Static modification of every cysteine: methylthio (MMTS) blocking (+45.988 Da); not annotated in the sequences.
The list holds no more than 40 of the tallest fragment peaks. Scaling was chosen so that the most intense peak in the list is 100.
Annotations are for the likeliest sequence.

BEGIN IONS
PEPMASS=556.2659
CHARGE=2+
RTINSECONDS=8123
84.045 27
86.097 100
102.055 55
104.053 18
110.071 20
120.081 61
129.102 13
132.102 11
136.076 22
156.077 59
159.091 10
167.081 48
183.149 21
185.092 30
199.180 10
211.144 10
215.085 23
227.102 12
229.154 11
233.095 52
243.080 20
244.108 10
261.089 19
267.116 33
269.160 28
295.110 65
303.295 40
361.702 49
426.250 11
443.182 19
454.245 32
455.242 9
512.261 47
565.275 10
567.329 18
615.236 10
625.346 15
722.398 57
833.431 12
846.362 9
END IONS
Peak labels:
| m/z | ion |
|---|---|
| 156.077 | y1 +H |
| 269.160 | y2 +I |
| 455.242 | y3 +W |
| 512.261 | y4 +G |
| 625.346 | y5 +L |
| 722.398 | y6 +P |
| 361.702 | y6++ |
| 261.089 | b2 +EM |
| 833.431 | y7-H2O |
| 243.080 | b2-H2O |
| 102.055 | a1 |
| 233.095 | a2 |
| 183.149 | int. PL-CO |
| 211.144 | int. PL |
| 227.102 | int. EP |
| 244.108 | int. GW |
| 454.245 | int. PLGW |
| 567.329 | int. PLGWI |
| 84.045 | immonium E-H2O |
| 86.097 | immonium L/I |
| 104.053 | immonium M |
| 110.071 | immonium H |
| 159.091 | immonium W |
Likeliest peptide: EMEPLGWIH (confidence 99%)
Calculated mass: 1110.5168 Da | Error: +0.4 ppm | Matched intensity: 62% | Peptide ends: one end was not made by the enzyme

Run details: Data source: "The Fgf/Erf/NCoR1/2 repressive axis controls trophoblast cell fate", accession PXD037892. Organism of origin: Mus musculus. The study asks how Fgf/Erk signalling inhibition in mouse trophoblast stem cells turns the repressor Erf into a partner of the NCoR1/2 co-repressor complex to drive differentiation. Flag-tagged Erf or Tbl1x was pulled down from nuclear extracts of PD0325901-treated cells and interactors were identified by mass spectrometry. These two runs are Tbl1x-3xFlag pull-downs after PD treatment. Sample conditions: strain: TSGFP trophoblast stem cell line; material: trophoblast stem cells; genotype: Tbl1x-3xFlag overexpression; treatment: PD0325901; dose: 3 µM; extract: anti-FLAG co-immunoprecipitation of nuclear extract, on-bead digest; method: Q Exactive HF. The peptides result from digestion with trypsin. MS/MS fragmentation: HCD.